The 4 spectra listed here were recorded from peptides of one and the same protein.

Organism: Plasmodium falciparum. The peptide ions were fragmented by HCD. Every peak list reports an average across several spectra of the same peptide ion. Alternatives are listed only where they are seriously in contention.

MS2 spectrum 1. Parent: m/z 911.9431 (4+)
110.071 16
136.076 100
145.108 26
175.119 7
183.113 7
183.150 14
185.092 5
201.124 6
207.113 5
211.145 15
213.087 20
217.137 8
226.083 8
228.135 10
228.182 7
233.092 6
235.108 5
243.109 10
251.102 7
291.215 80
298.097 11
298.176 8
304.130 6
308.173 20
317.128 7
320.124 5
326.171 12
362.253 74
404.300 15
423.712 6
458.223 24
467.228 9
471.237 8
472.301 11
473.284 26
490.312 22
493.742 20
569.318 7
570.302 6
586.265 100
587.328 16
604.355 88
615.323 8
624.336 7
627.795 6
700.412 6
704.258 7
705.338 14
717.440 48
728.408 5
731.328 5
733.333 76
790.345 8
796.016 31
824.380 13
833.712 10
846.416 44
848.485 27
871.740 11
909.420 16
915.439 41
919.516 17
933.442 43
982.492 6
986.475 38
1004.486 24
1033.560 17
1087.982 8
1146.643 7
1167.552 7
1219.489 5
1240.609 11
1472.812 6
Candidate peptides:
1. [iTRAQ4plex]-YYDFLSAYSSVNQGHC[Carbamidomethyl]HPDILNAMINQAK[iTRAQ4plex] (prob. 0.99)
Fragment annotation: 110.071 is immonium H | 136.076 is immonium Y | 145.108 is tag ion | 183.113 is int. LS-H2O | 185.092 is int. PD-CO | 201.124 is int. LS | 207.113 is int. AY-CO | 213.087 is int. PD | 228.135 is int. LN | 233.092 is int. YS-H2O | 235.108 is int. AY | 243.109 is int. NQ | 251.102 is int. YS | 291.215 is y1 | 298.097 is int. HC[Carbamidomethyl] | 308.173 is b1 | 317.128 is int. NAM | 326.171 is int. PDI | 362.253 is y2 | 471.237 is b2 | 472.301 is y3-H2O | 473.284 is y3-NH3 | 490.312 is y3 | 586.265 is b3 | 587.328 is y4-NH3 | 604.355 is y4 | 624.336 is int. PDILNA | 700.412 is y5-NH3 | 705.338 is a4 | 717.440 is y5 | 733.333 is b4 | 796.016 is b19+++ | 833.712 is b20+++ | 846.416 is b5 | 848.485 is y6 | 909.420 is b22+++ | 915.439 is b6-H2O | 919.516 is y7 | 933.442 is b6 | 986.475 is b7-H2O | 1004.486 is b7 | 1033.560 is y8 | 1146.643 is y9 | 1167.552 is b8

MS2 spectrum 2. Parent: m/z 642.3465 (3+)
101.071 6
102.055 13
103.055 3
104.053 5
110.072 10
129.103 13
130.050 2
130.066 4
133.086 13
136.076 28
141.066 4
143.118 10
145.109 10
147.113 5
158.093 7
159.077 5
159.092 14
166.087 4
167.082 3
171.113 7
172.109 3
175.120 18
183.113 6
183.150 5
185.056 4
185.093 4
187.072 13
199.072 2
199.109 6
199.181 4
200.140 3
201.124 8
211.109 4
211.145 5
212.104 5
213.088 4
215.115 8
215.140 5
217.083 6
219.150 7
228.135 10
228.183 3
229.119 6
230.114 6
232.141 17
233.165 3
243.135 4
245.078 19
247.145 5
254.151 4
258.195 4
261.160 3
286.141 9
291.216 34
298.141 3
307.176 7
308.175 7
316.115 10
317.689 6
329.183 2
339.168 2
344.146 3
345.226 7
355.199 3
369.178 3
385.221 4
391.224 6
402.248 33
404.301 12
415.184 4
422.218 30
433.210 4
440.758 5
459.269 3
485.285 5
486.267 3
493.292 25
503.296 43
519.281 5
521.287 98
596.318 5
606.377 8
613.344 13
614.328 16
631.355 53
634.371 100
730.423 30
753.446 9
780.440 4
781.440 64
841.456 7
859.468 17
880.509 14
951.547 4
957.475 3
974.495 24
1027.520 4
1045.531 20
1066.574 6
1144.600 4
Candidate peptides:
1. [iTRAQ4plex]-YNVLFVADEVQTGLGR (prob. 0.99)
Fragment annotation: 101.071 is immonium Q | 102.055 is immonium E | 136.076 is immonium Y | 141.066 is int. TG-H2O | 143.118 is int. VA-CO | 145.109 is tag ion | 158.093 is y1-NH3 | 159.077 is int. TG | 171.113 is int. VA | 175.120 is y1 | 187.072 is int. AD | 200.140 is int. VQ-CO | 201.124 is int. EV-CO | 211.109 is int. EV-H2O | 212.104 is int. QT-H2O | 215.115 is y2-NH3 | 217.083 is int. DE-CO | 219.150 is int. FV-CO | 228.135 is int. VQ | 229.119 is int. EV | 230.114 is int. QT | 232.141 is y2 | 233.165 is int. LF-CO | 245.078 is int. DE | 247.145 is int. FV | 261.160 is int. LF | 286.141 is int. VAD | 307.176 is y6-H2O++ | 308.175 is b1 | 316.115 is int. ADE | 329.183 is int. VQT | 344.146 is int. DEV | 345.226 is y3 | 385.221 is y4-NH3 | 402.248 is y4 | 415.184 is int. VADE | 422.218 is b2 | 433.210 is int. FVAD | 485.285 is y5-H2O | 486.267 is y5-NH3 | 493.292 is a3 | 503.296 is y5 | 521.287 is b3 | 606.377 is a4 | 613.344 is y6-H2O | 614.328 is y6-NH3 | 631.355 is y6 | 634.371 is b4 | 730.423 is y7 | 753.446 is a5 | 781.440 is b5 | 841.456 is y8-H2O | 859.468 is y8 | 880.509 is b6 | 951.547 is b7 | 957.475 is y9-NH3 | 974.495 is y9 | 1027.520 is y10-H2O | 1045.531 is y10 | 1066.574 is b8 | 1144.600 is y11

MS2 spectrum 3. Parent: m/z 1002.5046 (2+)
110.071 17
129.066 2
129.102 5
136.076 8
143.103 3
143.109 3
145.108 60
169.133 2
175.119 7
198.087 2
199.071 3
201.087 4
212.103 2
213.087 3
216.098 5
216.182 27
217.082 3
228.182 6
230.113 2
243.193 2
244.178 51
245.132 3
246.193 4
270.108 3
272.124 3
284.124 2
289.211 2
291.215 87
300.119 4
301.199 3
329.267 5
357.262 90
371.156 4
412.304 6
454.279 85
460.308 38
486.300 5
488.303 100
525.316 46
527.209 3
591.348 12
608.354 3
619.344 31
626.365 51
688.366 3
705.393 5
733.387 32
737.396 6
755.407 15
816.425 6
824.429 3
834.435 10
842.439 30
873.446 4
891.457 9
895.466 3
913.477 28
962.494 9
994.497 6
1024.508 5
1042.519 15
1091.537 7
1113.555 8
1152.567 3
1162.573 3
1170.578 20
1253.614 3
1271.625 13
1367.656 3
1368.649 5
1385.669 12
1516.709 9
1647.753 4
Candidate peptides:
1. [iTRAQ4plex]-VLMMNTGAEASETAYK[iTRAQ4plex] (prob. 0.99)
Fragment annotation: 129.066 is int. GA | 136.076 is immonium Y | 145.108 is tag ion | 198.087 is int. NT-H2O | 199.071 is int. SE-H2O | 201.087 is int. AE | 212.103 is int. TGA-H2O | 216.098 is int. NT | 216.182 is a1 | 217.082 is int. SE | 230.113 is int. TGA | 244.178 is b1 | 245.132 is int. LM | 272.124 is int. AEA | 291.215 is y1 | 329.267 is a2 | 357.262 is b2 | 454.279 is y2 | 460.308 is a3 | 488.303 is b3 | 525.316 is y3 | 591.348 is a4 | 608.354 is y4-H2O | 619.344 is b4 | 626.365 is y4 | 705.393 is a5 | 733.387 is b5 | 737.396 is y5-H2O | 755.407 is y5 | 816.425 is b6-H2O | 824.429 is y6-H2O | 834.435 is b6 | 842.439 is y6 | 873.446 is b7-H2O | 891.457 is b7 | 895.466 is y7-H2O | 913.477 is y7 | 962.494 is b8 | 1024.508 is y8-H2O | 1042.519 is y8 | 1091.537 is b9 | 1113.555 is y9 | 1152.567 is y10-H2O | 1162.573 is b10 | 1170.578 is y10 | 1253.614 is y11-H2O | 1271.625 is y11 | 1367.656 is y12-H2O | 1368.649 is y12-NH3 | 1385.669 is y12 | 1516.709 is y13 | 1647.753 is y14

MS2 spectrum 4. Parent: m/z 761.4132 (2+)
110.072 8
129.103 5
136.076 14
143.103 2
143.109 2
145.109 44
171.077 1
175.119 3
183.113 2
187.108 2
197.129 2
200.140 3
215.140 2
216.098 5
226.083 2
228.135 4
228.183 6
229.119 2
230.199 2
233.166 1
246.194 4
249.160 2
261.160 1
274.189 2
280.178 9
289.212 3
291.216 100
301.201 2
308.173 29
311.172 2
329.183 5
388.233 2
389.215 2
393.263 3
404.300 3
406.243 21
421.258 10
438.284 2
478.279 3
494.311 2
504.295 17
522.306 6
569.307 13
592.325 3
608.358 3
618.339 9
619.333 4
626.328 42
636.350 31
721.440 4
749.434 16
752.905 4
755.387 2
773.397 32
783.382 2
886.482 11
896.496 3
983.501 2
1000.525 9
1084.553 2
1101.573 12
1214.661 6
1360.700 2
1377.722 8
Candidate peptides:
1. [iTRAQ4plex]-YLTNLFGYDK[iTRAQ4plex] (prob. 0.99)
Fragment annotation: 136.076 is immonium Y | 145.109 is tag ion | 197.129 is int. LT-H2O | 200.140 is int. NL-CO | 215.140 is int. LT | 216.098 is int. TN | 228.135 is int. NL | 233.166 is int. LF-CO | 261.160 is int. LF | 274.189 is y1-NH3 | 280.178 is a1 | 291.216 is y1 | 308.173 is b1 | 311.172 is int. LTN-H2O | 329.183 is int. LTN | 388.233 is y2-H2O | 389.215 is y2-NH3 | 393.263 is a2 | 406.243 is y2 | 421.258 is b2 | 494.311 is a3 | 504.295 is b3-H2O | 522.306 is b3 | 569.307 is y3 | 608.358 is a4 | 618.339 is b4-H2O | 619.333 is b4-H2O isotope | 626.328 is y4 | 636.350 is b4 | 721.440 is a5 | 749.434 is b5 | 752.905 is precursor-NH3++ | 755.387 is y5-H2O | 773.397 is y5 | 886.482 is y6 | 896.496 is b6 | 983.501 is y7-NH3 | 1000.525 is y7 | 1084.553 is y8-NH3 | 1101.573 is y8 | 1214.661 is y9

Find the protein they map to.
Ornithine aminotransferase (OAT, Q6LFH8).

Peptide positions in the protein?
YYDFLSAYSSVNQGHCHPDILNAMINQAK (48-76), YLTNLFGYDK (96-105), VLMMNTGAEASETAYK (106-121), YNVLFVADEVQTGLGR (226-241).

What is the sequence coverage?
71 of 414 residues; coverage 17%.